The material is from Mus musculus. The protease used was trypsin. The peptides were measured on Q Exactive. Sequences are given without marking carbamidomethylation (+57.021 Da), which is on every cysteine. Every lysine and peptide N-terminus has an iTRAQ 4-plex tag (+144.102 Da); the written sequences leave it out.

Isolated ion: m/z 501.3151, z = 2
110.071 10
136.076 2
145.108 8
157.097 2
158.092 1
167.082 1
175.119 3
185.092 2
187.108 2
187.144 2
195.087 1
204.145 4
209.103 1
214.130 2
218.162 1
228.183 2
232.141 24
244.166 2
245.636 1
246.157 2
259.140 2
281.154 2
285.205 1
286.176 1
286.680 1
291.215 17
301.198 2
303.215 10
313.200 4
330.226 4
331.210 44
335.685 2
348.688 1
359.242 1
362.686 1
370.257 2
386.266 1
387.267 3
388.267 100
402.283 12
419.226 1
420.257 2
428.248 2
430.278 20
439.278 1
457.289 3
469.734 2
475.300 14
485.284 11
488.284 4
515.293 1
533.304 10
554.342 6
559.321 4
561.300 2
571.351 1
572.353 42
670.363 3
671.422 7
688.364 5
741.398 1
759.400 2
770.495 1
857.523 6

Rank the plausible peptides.
TLAPSPK - 0.98

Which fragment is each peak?
145.11  whole tag
157.10  internal-PS-CO
167.08  internal-PS-H2O
185.09  internal-PS
218.16  a(1)
246.16  b(1)
286.68  y(4)^2+
291.22  y(1)
359.24  b(2)
370.26  y(2)-H2O
388.27  y(2)
402.28  a(3)
430.28  b(3)
457.29  y(3)-H2O
475.30  y(3)
554.34  y(4)-H2O
572.35  y(4)

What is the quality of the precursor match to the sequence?
The calculated m/z equals 501.3153; accordingly, the error equals -0.4 ppm.

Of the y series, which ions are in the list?
y1, y2, y3 and y4.